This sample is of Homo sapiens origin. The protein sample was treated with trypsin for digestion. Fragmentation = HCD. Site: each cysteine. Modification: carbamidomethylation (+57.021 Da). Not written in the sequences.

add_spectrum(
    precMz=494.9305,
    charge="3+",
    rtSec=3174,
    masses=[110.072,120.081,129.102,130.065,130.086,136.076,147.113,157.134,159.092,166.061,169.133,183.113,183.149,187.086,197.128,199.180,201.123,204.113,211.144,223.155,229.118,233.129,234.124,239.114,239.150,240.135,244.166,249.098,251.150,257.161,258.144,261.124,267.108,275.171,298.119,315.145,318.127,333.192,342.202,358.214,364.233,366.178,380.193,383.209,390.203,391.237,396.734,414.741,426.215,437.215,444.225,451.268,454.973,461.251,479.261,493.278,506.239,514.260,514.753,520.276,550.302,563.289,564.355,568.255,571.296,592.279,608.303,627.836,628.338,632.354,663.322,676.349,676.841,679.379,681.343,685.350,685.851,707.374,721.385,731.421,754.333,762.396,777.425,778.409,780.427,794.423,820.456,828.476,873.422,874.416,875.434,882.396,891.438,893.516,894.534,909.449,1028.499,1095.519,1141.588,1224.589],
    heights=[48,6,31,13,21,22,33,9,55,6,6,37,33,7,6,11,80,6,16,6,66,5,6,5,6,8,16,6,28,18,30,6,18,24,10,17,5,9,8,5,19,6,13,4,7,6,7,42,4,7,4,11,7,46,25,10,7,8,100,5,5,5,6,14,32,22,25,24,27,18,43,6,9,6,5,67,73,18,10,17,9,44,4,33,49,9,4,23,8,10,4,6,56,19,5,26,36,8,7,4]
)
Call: LDILHQ[+0.9840]VAMWQK - 0.99
Modified residues: deamidation on Q6; Calculated monoisotopic mass: 1481.7701 Da; Intensity explained: 63%; Source protein: Large ribosomal subunit protein uL4m (MRPL4, Q9BYD3); Protein's organism: Homo sapiens; Neutral mass: 1481.770 Da
Peak identities: 110.072 immonium H | 129.102 y1-H2O | 130.086 y1-NH3 | 147.113 y1 | 159.092 immonium W | 201.123 a2 | 223.155 internal-LH-CO | 229.118 b2 | 239.114 internal-HQ[+0.9840]-CO | 251.150 internal-LH | 257.161 y2-H2O | 258.144 y2-NH3 | 267.108 internal-HQ[+0.9840] | 275.171 y2 | 315.145 internal-WQ | 318.127 internal-MW | 342.202 b3 | 364.233 internal-ILH | 366.178 internal-HQ[+0.9840]V | 380.193 internal-LHQ[+0.9840] | 437.215 internal-HQ[+0.9840]VA | 444.225 y3-NH3 | 461.251 y3 | 479.261 internal-DILH | 493.278 internal-ILHQ[+0.9840] | 506.239 y8-NH3²⁺ | 514.753 y8²⁺ | 571.296 y9²⁺ | 627.836 y10²⁺ | 628.338 y10²⁺ isotope | 663.322 y5 | 676.349 y11-H2O²⁺ | 676.841 y11-NH3²⁺ | 685.350 y11²⁺ | 685.851 y11²⁺ isotope | 721.385 b6 | 762.396 y6 | 820.456 b7 | 874.416 y7-NH3 | 891.438 y7 | 1028.499 y8 | 1141.588 y9